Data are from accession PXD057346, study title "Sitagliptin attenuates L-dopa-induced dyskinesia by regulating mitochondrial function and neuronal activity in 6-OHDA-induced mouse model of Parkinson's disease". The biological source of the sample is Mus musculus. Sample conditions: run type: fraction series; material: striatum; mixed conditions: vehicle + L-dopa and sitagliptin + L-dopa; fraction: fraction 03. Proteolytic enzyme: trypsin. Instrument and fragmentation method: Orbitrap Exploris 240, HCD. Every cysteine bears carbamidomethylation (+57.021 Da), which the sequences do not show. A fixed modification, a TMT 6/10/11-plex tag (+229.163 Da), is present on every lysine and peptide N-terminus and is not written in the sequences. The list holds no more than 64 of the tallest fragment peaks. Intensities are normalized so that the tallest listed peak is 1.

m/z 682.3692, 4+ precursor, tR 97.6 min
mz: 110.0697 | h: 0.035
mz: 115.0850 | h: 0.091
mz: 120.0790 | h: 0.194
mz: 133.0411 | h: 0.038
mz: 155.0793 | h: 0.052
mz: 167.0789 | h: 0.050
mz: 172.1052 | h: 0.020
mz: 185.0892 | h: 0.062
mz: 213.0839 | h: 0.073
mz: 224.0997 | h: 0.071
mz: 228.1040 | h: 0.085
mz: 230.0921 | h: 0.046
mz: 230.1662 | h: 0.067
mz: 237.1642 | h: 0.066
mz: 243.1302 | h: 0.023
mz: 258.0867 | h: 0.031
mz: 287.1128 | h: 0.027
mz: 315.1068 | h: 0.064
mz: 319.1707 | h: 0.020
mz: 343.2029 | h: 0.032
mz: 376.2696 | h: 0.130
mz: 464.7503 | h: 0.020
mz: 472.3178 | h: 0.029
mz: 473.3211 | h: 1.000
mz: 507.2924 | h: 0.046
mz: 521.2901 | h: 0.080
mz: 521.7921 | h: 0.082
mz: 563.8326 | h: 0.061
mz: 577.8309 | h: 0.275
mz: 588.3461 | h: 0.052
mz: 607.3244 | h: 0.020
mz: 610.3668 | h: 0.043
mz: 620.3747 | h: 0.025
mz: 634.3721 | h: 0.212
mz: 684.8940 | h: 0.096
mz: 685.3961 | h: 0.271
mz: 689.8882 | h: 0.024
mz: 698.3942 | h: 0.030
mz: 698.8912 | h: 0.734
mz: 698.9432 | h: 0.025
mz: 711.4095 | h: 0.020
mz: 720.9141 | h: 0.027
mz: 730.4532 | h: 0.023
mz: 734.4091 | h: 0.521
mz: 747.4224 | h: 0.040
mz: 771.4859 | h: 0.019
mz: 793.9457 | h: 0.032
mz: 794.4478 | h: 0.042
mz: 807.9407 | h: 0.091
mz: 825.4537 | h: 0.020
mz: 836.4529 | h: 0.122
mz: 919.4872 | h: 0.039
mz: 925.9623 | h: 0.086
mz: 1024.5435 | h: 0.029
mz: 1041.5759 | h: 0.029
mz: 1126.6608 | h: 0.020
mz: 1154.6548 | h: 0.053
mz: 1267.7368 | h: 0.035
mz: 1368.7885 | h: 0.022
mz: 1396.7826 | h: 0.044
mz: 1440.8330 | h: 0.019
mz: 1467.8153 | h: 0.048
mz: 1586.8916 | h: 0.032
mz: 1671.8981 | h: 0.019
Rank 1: AVREENLLLEAFGPCLPDPK
Probability: 99%
Molecular formula: C117[13C]8H202N28[15N]2O35S; Calculated mass: 2725.4879 Da; Precursor error: -14.7 ppm; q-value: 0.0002; Species: Mus musculus; Neutral mass: 2725.448 Da; Order not shown by the fragments: A1-N6, P14-L16
Peak labels: 376.2696 y1; 473.3211 y2; 237.1642 y2 2+; 588.3461 y3; 685.3961 y4; 343.2029 y4 2+; 464.7503 b6 2+; 1041.5759 b7; 521.2901 b7 2+; 1154.6548 b8; 577.8309 b8 2+; 1267.7368 b9; 634.3721 b9 2+; 1396.7826 b10; 698.8912 b10 2+; 1467.8153 b11; 734.4091 b11 2+; 807.9407 b12 2+; 1671.8981 b13; 836.4529 b13 2+; 1024.5435 b7-NH3; 689.8882 b10-H2O 2+; 1126.6608 a8; 1368.7885 a10; 155.0793 internal-GP; 185.0892 internal-PD-CO; 213.0839 internal-PD; 230.0921 internal-PC-CO; 243.1302 internal-LE; 258.0867 internal-PC; 315.1068 internal-GPC; 120.0790 immonium F; 133.0411 immonium C(cam); 230.1662 cleaved tag; 521.7921 b7 2+ M+1